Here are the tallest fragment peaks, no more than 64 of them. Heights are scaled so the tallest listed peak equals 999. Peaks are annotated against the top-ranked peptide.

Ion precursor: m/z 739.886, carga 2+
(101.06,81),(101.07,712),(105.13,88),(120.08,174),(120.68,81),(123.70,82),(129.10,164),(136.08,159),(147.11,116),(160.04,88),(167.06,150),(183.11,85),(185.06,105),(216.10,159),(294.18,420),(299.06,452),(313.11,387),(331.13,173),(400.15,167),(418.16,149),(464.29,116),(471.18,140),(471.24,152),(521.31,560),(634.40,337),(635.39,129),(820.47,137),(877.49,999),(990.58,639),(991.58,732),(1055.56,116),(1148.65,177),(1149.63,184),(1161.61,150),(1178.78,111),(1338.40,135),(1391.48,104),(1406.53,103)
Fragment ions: 147.11 y(1)+ +K; 294.18 y(2)+ +F; 464.29 y(4)+ +GI; 521.31 y(5)+ +G; 634.40 y(6)+ +I; 820.47 y(7)+ +W; 877.49 y(8)+ +G; 990.58 y(9)+ +I; 1148.65 y(11)+ +SA; 331.13 b(3)+ +DSQ; 418.16 b(4)+ +S; 129.10 y(1)-H2O+; 185.06 b(2)-H2O+; 313.11 b(3)-H2O+; 400.15 b(4)-H2O+; 471.18 b(5)-H2O+; 216.10 int SQ; 101.07 imm. Q; 120.08 imm. F; 991.58 y(9)+ 13C
Assignment: DSQSAIGWIGGIFK, 99%
Mods: none; Formula: C68H103N17O20; Monoisotopic mass: 1477.7565 Da; Matched intensity: 73%; Taxon: Clostridioides difficile; Observed mass: 1477.757 Da

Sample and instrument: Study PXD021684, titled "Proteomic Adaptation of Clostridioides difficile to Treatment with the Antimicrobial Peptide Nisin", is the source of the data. In terms of species, the sample is from Clostridioides difficile 630. Recorded for this sample: strain: 630Δerm; genotype: wild type; material: cells; medium: brain heart infusion; treatment: none (control, before nisin); time: 0 min; extract: membrane fraction; method: Q Exactive, top10 DDA. Proteolytic enzyme: trypsin. Fragmentation by HCD.